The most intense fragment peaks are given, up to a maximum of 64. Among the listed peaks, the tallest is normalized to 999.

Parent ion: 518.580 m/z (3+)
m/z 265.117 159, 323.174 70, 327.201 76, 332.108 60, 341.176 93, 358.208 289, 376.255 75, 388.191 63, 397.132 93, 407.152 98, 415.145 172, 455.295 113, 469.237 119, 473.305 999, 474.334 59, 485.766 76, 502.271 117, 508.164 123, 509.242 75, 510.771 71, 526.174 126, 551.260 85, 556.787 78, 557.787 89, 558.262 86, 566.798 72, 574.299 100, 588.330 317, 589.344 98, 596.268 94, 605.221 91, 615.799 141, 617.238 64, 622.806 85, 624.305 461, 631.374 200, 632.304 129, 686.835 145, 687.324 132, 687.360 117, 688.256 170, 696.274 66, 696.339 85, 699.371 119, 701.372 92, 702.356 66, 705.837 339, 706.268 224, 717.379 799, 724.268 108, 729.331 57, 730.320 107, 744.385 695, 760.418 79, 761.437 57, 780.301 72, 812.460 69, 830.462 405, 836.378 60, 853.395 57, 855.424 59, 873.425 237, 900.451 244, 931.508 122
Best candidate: YQDDTTIEDPKTK
How sure: very high
Chemical formula: C66H104N16O27; Cleavages seen: 7 of 12; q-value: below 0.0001; Order not fixed by the main ion series: Y1-D3, D4-T5, K11-K13
Labelled peaks:
376.26: y3 +KTK
473.31: y4 +P
588.33: y5 +D
717.38: y6 +E
830.46: y7 +I
931.51: y8 +T
574.30: y10^2 +DT
407.15: b3 +YQD
724.27: b6 +DTT
455.30: y4-H2O
699.37: y6-H2O
812.46: y7-H2O
622.81: y11-H2O^2
686.84: y12-H2O^2
687.32: y12-NH3^2
605.22: b5-H2O
706.27: b6-H2O
327.20: internal PKT
332.11: internal DDT

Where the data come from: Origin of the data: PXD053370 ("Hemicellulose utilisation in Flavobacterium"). Organism(s): Flavobacterium sp. F52. Peptides were generated by digestion with trypsin. Measurements were performed with Orbitrap Fusion as the instrument.